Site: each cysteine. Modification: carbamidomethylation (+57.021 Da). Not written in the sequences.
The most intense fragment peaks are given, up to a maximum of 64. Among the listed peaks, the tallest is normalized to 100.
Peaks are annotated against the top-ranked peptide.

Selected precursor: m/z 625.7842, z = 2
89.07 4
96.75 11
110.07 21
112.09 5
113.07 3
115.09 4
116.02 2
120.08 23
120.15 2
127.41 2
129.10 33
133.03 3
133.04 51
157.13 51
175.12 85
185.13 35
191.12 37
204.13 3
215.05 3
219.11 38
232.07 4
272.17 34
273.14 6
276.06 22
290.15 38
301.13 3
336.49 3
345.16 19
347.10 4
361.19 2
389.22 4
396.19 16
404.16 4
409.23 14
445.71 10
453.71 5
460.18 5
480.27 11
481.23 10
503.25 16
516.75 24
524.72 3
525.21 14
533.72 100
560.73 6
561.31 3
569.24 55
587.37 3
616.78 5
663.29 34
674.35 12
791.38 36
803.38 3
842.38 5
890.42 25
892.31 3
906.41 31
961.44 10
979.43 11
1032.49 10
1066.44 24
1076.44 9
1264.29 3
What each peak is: [(175.12, "y1 +R"), (290.15, "y2 +D"), (389.22, "y3 +V"), (503.25, "y4 +N"), (663.29, "y5 +C"), (791.38, "y6 +K"), (396.19, "y6^2"), (906.41, "y7 +D"), (453.71, "y7^2"), (1066.44, "y8 +C"), (533.72, "y8^2"), (569.24, "y9^2 +A"), (185.13, "b2 +LA"), (345.16, "b3 +C"), (460.18, "b4 +D"), (1076.44, "b9"), (524.72, "y8-18^2"), (525.21, "y8-17^2"), (560.73, "y9-17^2"), (157.13, "a2"), (616.78, "prec-18^2"), (232.07, "internal AC"), (276.06, "internal CD"), (347.10, "internal ACD"), (404.16, "internal CDK"), (112.09, "Imm-R-17"), (133.04, "Imm-C(cam)")]
Candidate: LACDKCNVDR - confident
Molecular formula: C48H83N17O18S2; Error: -0.4 ppm; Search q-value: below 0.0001; Source protein: Dolichyl-diphosphooligosaccharide--protein glycosyltransferase subunit 2 (TRIADDRAFT_64329, B3SAA0); Precursor neutral mass: 1249.554 Da; Residues the ladder does not order: none

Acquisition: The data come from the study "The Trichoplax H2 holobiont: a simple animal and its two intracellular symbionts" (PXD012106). This sample is of Trichoplax sp. H2 origin. Conditions of this sample: material: whole animals. Protease for the digest: trypsin. Setup: Q Exactive, HCD.